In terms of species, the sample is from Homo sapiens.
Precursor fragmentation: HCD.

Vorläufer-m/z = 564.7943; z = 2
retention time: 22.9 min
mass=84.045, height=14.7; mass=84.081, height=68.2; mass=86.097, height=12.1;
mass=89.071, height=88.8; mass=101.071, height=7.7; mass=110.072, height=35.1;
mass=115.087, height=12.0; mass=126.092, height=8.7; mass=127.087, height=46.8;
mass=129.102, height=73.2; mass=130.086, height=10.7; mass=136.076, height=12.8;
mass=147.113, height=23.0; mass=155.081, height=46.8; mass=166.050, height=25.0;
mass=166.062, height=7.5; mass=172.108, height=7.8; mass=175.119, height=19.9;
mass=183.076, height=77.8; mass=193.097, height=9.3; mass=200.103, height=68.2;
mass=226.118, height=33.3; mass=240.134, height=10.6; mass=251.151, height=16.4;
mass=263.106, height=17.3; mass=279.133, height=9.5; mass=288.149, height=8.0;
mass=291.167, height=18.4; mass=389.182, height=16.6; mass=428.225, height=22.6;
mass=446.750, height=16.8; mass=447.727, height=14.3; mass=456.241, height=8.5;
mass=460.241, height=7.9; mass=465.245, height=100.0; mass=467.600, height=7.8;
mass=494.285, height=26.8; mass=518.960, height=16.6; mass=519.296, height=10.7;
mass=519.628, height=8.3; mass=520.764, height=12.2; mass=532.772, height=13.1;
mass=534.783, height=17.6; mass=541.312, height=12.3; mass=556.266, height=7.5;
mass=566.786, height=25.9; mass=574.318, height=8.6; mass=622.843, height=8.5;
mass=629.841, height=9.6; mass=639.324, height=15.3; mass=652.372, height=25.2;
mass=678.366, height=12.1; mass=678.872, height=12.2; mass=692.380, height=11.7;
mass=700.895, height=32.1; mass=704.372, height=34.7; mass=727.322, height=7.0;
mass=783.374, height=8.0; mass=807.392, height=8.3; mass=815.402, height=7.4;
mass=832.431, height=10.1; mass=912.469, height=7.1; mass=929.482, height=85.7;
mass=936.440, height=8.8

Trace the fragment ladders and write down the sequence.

The precursor, m/z 564.7943 with charge state 2+, has neutral mass 1127.574 Da.

y series, C-terminal end first, starting from the mass of water plus a proton (19.018):
y1 147.113: +128.095 = K
y3 291.167: +144.054 = maybe G + S; order not shown
y4 428.225: +137.058 = H
y5 541.312: +113.087 = L/I
y6 704.372: +163.060 = Y
y7 832.431: +128.059 = Q
y8 929.482: +97.051 = P
From: last y ion; to: whole peptide (MH+); difference: 199.10 = maybe A + Q; order not shown

From these steps alone: <199.10>PQYLH<144.054>K. Each L may be isoleucine.

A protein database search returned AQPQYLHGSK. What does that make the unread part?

AQ weighs 199.096, for the gap of 199.10.
GS weighs 144.053, for the gap of 144.054.
Whole peptide: calculated 1127.572 Da, measured 1127.574.

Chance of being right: 0.99
Fragment matches: 465.245 (y8^2), 929.482 (y8), 183.076 (b2-NH3), 129.102 (y1-H2O), 84.081 (Imm-K-NH3), 200.103 (b2), 110.072 (Imm-H), 704.372 (y6), 147.113 (y1), 428.225 (y4), 291.167 (y3), 389.182 (internal PQY), 639.324 (internal PQYLH), 84.045 (Imm-Q-NH3), 136.076 (Imm-Y), 541.312 (y5), 520.764 (y9-NH3^2), 86.097 (Imm-L/I), 130.086 (y1-NH3), 832.431 (y7), 456.241 (y8-H2O^2), 172.108 (a2), 101.071 (Imm-Q), 815.402 (y7-NH3)